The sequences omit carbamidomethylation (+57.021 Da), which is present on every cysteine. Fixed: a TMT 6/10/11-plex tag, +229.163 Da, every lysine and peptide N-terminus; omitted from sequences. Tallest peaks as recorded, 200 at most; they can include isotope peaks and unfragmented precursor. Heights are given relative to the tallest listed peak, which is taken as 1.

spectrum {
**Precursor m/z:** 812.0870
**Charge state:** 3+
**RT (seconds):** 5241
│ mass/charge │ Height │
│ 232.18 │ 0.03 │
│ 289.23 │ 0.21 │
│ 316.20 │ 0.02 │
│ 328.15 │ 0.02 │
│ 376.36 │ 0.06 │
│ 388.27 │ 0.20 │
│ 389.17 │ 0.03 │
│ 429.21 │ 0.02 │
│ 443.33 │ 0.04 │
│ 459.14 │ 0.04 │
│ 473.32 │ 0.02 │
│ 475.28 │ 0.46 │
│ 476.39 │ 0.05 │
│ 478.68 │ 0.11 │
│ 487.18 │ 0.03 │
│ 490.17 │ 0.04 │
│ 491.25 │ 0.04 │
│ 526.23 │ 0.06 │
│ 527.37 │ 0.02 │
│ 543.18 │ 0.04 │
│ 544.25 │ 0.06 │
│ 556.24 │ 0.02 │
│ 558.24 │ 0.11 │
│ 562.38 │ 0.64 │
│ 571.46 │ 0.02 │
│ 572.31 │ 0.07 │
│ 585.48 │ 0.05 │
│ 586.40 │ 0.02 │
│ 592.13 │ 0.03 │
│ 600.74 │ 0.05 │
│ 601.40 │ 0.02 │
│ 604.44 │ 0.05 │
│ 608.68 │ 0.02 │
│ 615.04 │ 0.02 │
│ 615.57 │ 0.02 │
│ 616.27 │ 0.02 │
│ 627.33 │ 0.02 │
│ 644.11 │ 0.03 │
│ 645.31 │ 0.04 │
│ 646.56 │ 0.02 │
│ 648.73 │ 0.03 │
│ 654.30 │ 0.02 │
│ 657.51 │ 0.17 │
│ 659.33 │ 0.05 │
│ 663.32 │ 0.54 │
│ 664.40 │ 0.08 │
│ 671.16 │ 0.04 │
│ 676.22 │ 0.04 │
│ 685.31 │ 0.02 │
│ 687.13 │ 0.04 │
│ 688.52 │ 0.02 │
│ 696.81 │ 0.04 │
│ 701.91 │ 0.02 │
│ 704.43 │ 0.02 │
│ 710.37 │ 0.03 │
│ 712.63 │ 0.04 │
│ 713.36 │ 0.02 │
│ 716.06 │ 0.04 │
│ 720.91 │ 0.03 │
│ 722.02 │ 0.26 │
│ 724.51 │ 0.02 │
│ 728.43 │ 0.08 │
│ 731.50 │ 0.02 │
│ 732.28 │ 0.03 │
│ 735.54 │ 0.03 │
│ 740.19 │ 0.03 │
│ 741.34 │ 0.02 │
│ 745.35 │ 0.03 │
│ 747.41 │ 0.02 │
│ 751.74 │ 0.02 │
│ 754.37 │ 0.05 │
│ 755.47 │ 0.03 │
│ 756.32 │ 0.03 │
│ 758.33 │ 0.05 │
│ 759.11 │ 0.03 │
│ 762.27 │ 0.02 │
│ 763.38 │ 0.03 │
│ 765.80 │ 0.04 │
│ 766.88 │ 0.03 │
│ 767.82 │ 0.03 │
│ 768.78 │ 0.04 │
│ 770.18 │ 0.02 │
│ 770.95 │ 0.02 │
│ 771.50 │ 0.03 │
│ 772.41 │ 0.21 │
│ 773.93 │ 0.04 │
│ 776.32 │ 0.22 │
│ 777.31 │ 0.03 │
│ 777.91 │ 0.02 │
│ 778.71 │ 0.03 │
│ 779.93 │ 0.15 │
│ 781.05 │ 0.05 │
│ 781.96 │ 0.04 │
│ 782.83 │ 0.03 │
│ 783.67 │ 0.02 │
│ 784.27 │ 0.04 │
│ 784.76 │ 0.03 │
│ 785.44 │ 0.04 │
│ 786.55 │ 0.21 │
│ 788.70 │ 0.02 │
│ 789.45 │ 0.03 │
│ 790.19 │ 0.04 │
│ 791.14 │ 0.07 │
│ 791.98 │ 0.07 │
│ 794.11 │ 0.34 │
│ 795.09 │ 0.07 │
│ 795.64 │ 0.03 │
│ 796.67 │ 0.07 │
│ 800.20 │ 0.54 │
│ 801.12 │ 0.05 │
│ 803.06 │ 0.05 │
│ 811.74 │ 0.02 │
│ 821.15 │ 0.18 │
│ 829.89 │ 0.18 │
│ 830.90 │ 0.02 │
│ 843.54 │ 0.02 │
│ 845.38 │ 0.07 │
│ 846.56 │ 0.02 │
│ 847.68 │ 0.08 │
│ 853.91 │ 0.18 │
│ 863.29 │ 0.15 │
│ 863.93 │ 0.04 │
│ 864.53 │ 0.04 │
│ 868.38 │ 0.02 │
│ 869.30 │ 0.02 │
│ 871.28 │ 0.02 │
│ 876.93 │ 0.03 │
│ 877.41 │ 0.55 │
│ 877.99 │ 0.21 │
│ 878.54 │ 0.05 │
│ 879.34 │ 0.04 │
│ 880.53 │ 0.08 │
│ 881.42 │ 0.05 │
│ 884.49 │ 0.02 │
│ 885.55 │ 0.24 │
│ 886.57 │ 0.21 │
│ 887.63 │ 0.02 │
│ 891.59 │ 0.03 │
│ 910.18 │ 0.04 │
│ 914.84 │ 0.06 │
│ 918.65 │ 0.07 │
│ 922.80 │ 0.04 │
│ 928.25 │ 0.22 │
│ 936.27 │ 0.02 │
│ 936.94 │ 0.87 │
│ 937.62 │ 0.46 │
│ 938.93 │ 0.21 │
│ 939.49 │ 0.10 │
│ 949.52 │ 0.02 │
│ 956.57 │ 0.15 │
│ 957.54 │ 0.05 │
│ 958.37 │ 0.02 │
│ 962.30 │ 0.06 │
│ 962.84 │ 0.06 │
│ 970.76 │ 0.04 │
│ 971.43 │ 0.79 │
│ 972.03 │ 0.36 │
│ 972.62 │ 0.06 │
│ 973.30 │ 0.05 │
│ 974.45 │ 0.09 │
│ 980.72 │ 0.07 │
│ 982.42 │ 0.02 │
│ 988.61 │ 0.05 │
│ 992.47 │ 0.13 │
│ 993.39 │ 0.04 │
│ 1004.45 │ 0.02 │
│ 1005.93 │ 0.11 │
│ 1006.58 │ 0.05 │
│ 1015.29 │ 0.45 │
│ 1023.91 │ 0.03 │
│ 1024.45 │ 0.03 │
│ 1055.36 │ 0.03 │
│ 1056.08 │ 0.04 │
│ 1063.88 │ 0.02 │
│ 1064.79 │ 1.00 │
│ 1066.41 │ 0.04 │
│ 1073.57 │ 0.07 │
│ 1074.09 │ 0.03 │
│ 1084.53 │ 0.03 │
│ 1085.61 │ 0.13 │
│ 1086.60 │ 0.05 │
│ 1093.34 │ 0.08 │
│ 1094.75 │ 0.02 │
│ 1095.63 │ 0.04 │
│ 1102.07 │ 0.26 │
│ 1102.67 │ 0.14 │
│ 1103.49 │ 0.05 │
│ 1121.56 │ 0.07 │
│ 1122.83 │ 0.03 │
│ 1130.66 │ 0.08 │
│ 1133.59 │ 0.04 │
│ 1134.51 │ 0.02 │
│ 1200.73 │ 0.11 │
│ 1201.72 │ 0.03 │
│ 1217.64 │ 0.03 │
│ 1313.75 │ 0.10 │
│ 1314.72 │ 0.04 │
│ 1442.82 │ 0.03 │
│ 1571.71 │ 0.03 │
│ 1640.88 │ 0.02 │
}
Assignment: ENVSLLAEDLEESLTSSVGGR, probability 99%
Mods: only the fixed ones
Matched intensity: 52%
Bond coverage: 18 of 20
Protein match: Nuclear pore complex protein Nup133 (Nup133, Q8R0G9)
Residues: 476-496
Peak labels: 232.18 is y(2) | 289.23 is y(3) | 388.27 is y(4) | 389.17 is y(4) isotope | 473.32 is b(2) | 475.28 is y(5) | 476.39 is y(5) isotope | 562.38 is y(6) | 572.31 is b(3) | 645.31 is y(7)-H2O | 657.51 is b(10)++ | 659.33 is b(4) | 663.32 is y(7) | 664.40 is y(7) isotope | 722.02 is b(11)++ | 772.41 is b(5) | 776.32 is y(8) | 777.31 is y(8) isotope | 786.55 is b(12)++ | 821.15 is b(13)-H2O++ | 829.89 is b(13)++ | 877.41 is b(14)-H2O++ | 885.55 is b(6) | 928.25 is b(15)-H2O++ | 936.94 is b(15)++ | 939.49 is b(7)-NH3 | 956.57 is b(7) | 957.54 is b(7) isotope | 971.43 is b(16)-H2O++ | 992.47 is y(10) | 993.39 is y(10) isotope | 1015.29 is b(17)-H2O++ | 1064.79 is b(18)-H2O++ | 1085.61 is b(8) | 1086.60 is b(8) isotope | 1093.34 is b(19)-H2O++ | 1102.07 is b(19)++ | 1200.73 is b(9) | 1201.72 is b(9) isotope | 1313.75 is b(10) | 1314.72 is b(10) isotope | 1442.82 is b(11)

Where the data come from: Sample source (organism): Mus musculus. The sample: strain: embryonic stem cells; material: cells; extract: CAPTURE2.0 biotin pull-down (biotinylated dCas9 with MIR-targeting sgRNAs). The proteins underwent trypsin digestion. Spectra were acquired by CID fragmentation; the instrument was Orbitrap Eclipse. Fragments were measured at unit resolution, so match them within 0.5 m/z.